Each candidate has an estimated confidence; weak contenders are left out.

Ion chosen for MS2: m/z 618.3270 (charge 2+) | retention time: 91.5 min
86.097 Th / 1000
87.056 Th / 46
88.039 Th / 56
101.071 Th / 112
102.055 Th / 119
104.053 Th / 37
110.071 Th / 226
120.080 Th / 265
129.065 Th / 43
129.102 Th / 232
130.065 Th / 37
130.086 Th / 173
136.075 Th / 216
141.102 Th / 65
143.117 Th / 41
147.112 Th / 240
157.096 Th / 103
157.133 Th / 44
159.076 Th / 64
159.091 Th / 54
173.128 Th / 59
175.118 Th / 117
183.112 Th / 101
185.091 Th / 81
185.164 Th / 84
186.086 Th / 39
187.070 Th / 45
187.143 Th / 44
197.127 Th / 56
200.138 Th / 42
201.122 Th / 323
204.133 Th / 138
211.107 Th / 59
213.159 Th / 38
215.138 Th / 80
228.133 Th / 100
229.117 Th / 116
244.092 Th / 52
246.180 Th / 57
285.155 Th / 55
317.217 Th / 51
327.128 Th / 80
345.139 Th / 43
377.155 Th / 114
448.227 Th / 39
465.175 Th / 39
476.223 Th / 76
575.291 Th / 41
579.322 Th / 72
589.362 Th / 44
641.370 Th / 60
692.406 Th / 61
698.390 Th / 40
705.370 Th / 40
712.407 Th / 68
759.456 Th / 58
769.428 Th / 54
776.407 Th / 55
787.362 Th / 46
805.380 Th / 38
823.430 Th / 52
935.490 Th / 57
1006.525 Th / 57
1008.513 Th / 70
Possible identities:
  LNGQDYWLVK: firm
PTMs: none
Chemical formula: C58H86N14O16
Calculated mass: 1234.6346 Da
Error: +3.9 ppm
Share of listed intensity explained: 42%
Bond coverage: 5 of 9
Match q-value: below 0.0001
Taxon: Sparus aurata
Neutral mass: 1234.639 Da
Order taken from the database: L1-N2, D5-L8
Peak assignments:
- imm L/I, 86.097
- imm N, 87.056
- imm D, 88.039
- imm Q, 101.071
- y1-H2O, 129.102
- y1-NH3, 130.086
- imm Y, 136.075
- y1, 147.112
- imm W, 159.091
- a2, 200.138
- b2-NH3, 211.107
- b2, 228.133
- y2, 246.180
- b3, 285.155
- internal-DYW, 465.175
- y6, 823.430
- y8, 1008.513

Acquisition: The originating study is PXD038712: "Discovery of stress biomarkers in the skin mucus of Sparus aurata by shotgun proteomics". Sample origin: Sparus aurata. Sample details: material: skin mucus; treatment: hypoxia. Digestion was done with trypsin. Measured on Q Exactive.